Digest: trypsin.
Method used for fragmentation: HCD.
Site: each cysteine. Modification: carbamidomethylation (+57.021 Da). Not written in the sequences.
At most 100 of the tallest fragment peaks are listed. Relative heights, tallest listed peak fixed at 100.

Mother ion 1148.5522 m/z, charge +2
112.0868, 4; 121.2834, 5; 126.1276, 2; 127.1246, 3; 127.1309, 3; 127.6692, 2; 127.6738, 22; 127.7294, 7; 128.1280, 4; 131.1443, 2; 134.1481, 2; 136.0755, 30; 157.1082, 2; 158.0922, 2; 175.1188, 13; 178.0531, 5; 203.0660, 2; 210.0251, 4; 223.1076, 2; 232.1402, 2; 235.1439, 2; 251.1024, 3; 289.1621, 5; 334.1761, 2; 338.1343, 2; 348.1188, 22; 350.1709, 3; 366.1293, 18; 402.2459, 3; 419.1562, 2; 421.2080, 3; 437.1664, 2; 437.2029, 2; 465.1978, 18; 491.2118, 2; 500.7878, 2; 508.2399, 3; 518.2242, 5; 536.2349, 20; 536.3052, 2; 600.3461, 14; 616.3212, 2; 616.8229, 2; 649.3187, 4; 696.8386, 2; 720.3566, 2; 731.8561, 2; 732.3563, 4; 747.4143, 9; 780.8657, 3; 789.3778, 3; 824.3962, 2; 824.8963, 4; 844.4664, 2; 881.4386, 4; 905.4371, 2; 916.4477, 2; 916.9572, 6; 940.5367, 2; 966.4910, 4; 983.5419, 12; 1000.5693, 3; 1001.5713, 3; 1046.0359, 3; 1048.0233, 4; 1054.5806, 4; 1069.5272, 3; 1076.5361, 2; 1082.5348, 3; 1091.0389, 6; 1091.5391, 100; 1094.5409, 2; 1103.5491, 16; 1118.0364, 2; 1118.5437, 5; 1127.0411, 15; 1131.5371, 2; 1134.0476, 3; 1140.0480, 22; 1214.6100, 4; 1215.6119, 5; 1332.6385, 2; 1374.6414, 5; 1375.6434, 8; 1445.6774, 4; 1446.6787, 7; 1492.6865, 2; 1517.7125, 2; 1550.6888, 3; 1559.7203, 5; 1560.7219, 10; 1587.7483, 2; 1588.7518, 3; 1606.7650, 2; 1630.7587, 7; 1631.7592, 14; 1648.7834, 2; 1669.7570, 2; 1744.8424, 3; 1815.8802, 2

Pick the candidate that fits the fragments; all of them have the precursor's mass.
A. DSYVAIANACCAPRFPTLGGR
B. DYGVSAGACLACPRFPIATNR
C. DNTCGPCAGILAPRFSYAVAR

A

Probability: 99%
Peak assignments: 112.09 R-NH3 immonium | 136.08 Y immonium | 157.11 y1-H2O | 158.09 y1-NH3 | 175.12 y1 | 203.07 b2 | 223.11 internal-SY-CO | 232.14 y2 | 251.10 internal-SY | 289.16 y3 | 334.18 internal-YVA | 338.13 a3 | 348.12 b3-H2O | 350.17 internal-SYV | 366.13 b3 | 402.25 y4 | 421.21 internal-SYVA | 437.20 a4 | 465.20 b4 | 508.24 a5 | 518.22 b5-H2O | 536.23 b5 | 536.31 y10²⁺ | 600.35 y6 | 616.32 y11²⁺ | 616.82 y11²⁺+i | 649.32 b6 | 720.36 b7 | 731.86 y13²⁺ | 732.36 y13²⁺+i | 747.41 y7 | 824.40 y15²⁺ | 905.44 b9 | 916.45 y17²⁺ | 983.54 y9-NH3 | 1000.57 y9 | 1001.57 y9+i | 1054.58 y10-NH3 | 1091.04 y20²⁺ | 1140.05 parent-NH3²⁺ | 1214.61 y11-NH3 | 1215.61 y11-NH3+i | 1374.64 y12-NH3 | 1375.64 y12-NH3+i | 1445.68 y13-NH3 | 1446.68 y13-NH3+i | 1559.72 y14-NH3 | 1630.76 y15-NH3